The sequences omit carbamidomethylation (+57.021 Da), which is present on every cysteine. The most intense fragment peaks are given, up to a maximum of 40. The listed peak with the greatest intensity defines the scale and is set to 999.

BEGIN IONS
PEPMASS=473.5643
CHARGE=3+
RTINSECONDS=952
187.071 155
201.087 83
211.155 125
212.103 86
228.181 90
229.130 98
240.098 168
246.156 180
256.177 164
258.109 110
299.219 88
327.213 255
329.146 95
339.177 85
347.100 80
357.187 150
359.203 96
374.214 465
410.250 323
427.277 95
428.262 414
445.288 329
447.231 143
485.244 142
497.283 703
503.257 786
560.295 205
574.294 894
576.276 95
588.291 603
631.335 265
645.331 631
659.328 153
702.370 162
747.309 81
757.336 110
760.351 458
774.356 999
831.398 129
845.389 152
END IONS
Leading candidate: RVATCADAAEQAR
Confidence: 99%
Formula: C55H95N21O21S | Share of listed intensity explained: 81% | Neutral mass: 1417.671 Da | Order taken from the database: R1-V2, A12-R13
Peak assignments: 187.071 -> internal AD, 201.087 -> internal AE, 228.181 -> a2, 229.130 -> y2-NH3, 240.098 -> internal EQ-H2O, 246.156 -> y2, 256.177 -> b2, 258.109 -> internal EQ, 299.219 -> a3, 327.213 -> b3, 329.146 -> internal AEQ, 347.100 -> internal CAD, 357.187 -> y3-NH3, 374.214 -> y3, 410.250 -> b4-H2O, 428.262 -> b4, 485.244 -> y4-H2O, 503.257 -> y4, 560.295 -> a5, 574.294 -> y5, 588.291 -> b5, 631.335 -> a6, 645.331 -> y6, 659.328 -> b6, 757.336 -> b7-NH3, 760.351 -> y7, 774.356 -> b7, 831.398 -> y8, 845.389 -> b8

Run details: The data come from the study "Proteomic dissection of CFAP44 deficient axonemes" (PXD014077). The sample was prepared from Leishmania mexicana MHOM/GT/2001/U1103. Experimental condition: strain: MHOM/GT/2001/U1103 Cas9 T7; material: flagellar skeletons (axonemes) of promastigotes; genotype: parental (Cas9 T7); extract: detergent- and salt-insoluble flagellar skeleton fraction. The protein sample was treated with trypsin for digestion. Mass spectrometer: Q Exactive. Fragmentation method: HCD.